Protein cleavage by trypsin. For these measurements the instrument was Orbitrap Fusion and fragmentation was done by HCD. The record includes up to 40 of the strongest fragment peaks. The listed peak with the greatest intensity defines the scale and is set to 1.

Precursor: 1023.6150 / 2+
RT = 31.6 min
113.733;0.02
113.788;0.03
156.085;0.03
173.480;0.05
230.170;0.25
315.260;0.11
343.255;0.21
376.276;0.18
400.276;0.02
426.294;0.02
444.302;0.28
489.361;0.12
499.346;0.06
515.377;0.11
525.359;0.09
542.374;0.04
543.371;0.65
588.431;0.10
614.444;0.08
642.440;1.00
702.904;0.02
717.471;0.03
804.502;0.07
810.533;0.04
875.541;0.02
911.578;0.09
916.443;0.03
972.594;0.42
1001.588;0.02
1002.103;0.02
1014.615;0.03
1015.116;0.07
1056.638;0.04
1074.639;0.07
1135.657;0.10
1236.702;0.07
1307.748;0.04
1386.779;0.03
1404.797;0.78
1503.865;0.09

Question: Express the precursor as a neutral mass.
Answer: 2045.215 Da, found by subtracting 1.00728 from the m/z and multiplying the difference by 2.

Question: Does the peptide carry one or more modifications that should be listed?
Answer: Yes, the peptide is modified: a TMT 6/10/11-plex tag on the N-terminus and a TMT 6/10/11-plex tag on K15.

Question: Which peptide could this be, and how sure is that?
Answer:
1) [TMT6plex]-ITVVPATYPASEVLK[TMT6plex] | near certain, 99%

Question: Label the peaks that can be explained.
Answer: 230.170 is intact tag, 315.260 is a1, 343.255 is b1, 376.276 is y1, 426.294 is b2-H2O, 444.302 is b2, 489.361 is y2, 515.377 is a3, 525.359 is b3-H2O, 543.371 is b3, 588.431 is y3, 614.444 is a4, 642.440 is b4, 702.904 is y11^2+, 717.471 is y4, 804.502 is y5, 810.533 is b6, 875.541 is y6, 911.578 is b7, 972.594 is y7, 1014.615 is p-H2O^2+, 1015.116 is p-H2O^2+ iso1, 1056.638 is b8-H2O, 1074.639 is b8, 1135.657 is y8, 1236.702 is y9, 1307.748 is y10, 1386.779 is y11-H2O, 1404.797 is y11, 1503.865 is y12